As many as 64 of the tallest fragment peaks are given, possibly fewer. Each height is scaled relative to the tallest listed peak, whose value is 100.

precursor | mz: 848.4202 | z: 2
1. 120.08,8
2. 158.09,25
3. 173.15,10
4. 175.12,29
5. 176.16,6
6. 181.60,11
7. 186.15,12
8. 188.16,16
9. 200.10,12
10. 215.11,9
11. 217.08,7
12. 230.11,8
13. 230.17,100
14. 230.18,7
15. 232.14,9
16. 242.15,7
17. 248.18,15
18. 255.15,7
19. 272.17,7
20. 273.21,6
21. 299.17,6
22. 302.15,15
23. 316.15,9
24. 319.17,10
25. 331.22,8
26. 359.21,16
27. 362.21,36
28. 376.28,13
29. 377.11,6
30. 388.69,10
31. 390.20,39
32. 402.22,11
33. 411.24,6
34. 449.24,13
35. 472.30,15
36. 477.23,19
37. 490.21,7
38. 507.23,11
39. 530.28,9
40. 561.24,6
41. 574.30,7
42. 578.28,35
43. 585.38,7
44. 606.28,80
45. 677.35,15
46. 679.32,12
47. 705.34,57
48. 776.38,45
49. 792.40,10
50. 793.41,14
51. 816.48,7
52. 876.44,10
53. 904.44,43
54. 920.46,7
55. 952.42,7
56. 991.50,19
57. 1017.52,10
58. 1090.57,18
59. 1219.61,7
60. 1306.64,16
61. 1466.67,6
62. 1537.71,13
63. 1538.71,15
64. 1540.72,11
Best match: [TMT6plex]-C[Carbamidomethyl]SEVAQLTAGMSGR, 0.99
Modifications: a TMT 6/10/11-plex tag on the N-terminus and carbamidomethylation on C1; Calculated mass: 1694.8283 Da; Error: -1.4 ppm; Cleavages seen: 11 of 13; From protein: ATPase family AAA domain-containing protein 3A (Atad3a, Q3KRE0); Position in protein: 514-527; Observed mass: 1694.826 Da; Stretches of unproven order: T8-A9, G10-M11
Peak labels:
y1-17 158.09
y1 175.12
int. AQ 200.10
y2-17 215.11
int. SE 217.08
int. TAG 230.11
intact tag 230.17
y2 232.14
int. QL 242.15
int. VAQ 299.17
y3-17 302.15
int. SEV 316.15
y3 319.17
a1 362.21
b1 390.20
a2 449.24
b2 477.23
y5-17 490.21
y5 507.23
y6-17 561.24
b3 606.28
a4 677.35
y7 679.32
b4 705.34
b5 776.38
y8 792.40
a6 876.44
b6 904.44
y9 920.46
y10 991.50
b7 1017.52
y11 1090.57
y12 1219.61
y13 1306.64

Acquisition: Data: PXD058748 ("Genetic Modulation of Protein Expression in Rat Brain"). The analysed material came from Rattus norvegicus. Recorded for this sample: material: whole brain. The enzyme used for digestion was trypsin. Instrument: Orbitrap Fusion, HCD.